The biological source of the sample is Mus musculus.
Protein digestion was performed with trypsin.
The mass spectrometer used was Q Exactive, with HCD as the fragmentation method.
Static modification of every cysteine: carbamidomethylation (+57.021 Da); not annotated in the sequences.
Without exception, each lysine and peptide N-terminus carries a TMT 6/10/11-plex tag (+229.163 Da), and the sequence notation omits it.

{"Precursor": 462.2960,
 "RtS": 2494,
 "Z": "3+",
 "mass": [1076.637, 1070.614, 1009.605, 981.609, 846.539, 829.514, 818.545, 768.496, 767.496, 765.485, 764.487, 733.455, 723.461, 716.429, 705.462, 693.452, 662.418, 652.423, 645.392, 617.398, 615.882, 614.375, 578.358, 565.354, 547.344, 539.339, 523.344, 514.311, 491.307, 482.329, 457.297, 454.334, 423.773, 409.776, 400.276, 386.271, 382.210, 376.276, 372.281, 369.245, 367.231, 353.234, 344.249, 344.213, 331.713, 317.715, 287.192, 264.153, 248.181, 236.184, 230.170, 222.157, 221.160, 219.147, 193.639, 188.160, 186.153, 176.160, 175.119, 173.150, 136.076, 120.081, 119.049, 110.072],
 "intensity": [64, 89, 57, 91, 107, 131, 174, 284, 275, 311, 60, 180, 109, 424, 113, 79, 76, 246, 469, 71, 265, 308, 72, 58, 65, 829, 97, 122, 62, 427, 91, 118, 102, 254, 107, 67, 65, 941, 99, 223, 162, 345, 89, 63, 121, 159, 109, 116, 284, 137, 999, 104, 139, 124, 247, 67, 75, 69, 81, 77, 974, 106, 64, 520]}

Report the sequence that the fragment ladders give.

The neutral mass of the precursor (m/z 462.2960, 3+) is 1383.866 Da.

Take water plus a proton (19.018) as the start and read the y series from the C-terminus:
y1 376.276: +357.258 = K(+229.16)
y2 539.339: +163.063 = Y
y3 652.423: +113.084 = L/I
y4 723.461: +71.038 = A
Last y ion to whole peptide (MH+): 661.41 = residues not identified by this step

The b series goes from the N-terminus, and its starting value is a proton (1.007):
b1 386.271: +385.264 = R with the terminal +229.16
b3 662.418: +276.147 = a gap, perhaps L/I + Y
b4 733.455: +71.037 = A
b5 846.539: +113.084 = L/I
b6 1009.605: +163.066 = Y
Delta (MH+ - H2O - last b): 357.26 = K(+229.16)

That gives R[gap 276.147]ALYK; these steps do not settle the rest. Read L as L or I.

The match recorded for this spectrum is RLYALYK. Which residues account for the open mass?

The gap of 276.147 is LY, calculated 276.147.
Total: 1383.864 Da calculated, 1383.866 Da from the precursor.

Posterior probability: 95%
Annotated peaks:
  136.08 immonium Y
  193.64 b1²⁺
  230.17 tag ion
  331.71 b3²⁺
  367.23 b4²⁺
  376.28 y1
  386.27 b1
  423.77 b5²⁺
  482.33 b2-NH3
  539.34 y2
  645.39 b3-NH3
  652.42 y3
  662.42 b3
  705.46 a4
  716.43 b4-NH3
  723.46 y4
  733.46 b4
  818.55 a5
  829.51 b5-NH3
  846.54 b5
  981.61 a6
  1009.61 b6